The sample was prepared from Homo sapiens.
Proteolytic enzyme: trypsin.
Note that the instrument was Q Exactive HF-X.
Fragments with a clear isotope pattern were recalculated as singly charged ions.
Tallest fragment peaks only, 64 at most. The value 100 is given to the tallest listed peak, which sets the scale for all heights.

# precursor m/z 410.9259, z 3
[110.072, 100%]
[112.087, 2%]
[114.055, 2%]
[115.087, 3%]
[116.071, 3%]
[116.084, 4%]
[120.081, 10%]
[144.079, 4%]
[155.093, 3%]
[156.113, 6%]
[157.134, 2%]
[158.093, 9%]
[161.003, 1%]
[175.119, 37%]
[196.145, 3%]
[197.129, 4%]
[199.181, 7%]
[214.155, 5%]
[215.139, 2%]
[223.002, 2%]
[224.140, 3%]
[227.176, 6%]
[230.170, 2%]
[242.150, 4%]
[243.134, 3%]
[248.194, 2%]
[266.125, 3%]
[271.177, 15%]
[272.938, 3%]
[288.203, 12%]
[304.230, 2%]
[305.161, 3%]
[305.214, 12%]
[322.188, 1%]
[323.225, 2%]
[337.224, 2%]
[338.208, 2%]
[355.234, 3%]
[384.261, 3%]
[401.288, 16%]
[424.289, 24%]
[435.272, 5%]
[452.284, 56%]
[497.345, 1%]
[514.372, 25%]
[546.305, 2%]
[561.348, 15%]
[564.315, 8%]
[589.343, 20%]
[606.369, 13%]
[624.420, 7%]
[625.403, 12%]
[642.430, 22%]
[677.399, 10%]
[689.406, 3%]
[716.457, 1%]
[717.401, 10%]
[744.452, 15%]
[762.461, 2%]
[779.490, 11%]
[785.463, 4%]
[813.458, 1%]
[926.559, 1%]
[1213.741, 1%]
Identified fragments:
| m/z | ion |
|---|---|
| 175.119 | y1 +R |
| 288.203 | y2 +L |
| 401.288 | y3 +I |
| 514.372 | y4 +L |
| 642.430 | y5 +Q |
| 779.490 | y6 +H |
| 452.284 | b1 +[TMTpro]-F |
| 589.343 | b2 +H |
| 717.401 | b3 +Q |
| 158.093 | y1-NH3 |
| 271.177 | y2-NH3 |
| 384.261 | y3-NH3 |
| 497.345 | y4-NH3 |
| 625.403 | y5-NH3 |
| 762.461 | y6-NH3 |
| 813.458 | b4-NH3 |
| 424.289 | a1 |
| 561.348 | a2 |
| 689.406 | a3 |
| 199.181 | int. LI-CO |
| 214.155 | int. QL-CO |
| 227.176 | int. LI |
| 242.150 | int. QL |
| 266.125 | int. HQ |
| 355.234 | int. QLI |
| 110.072 | Imm-H |
| 112.087 | Imm-R-NH3 |
| 120.081 | Imm-F |
| 305.214 | intact tag |
Suggested sequence: [TMTpro]-FHQLILR
How sure: firm
PTMs: a TMTpro tag on the N-terminus; Intensity explained: 78%; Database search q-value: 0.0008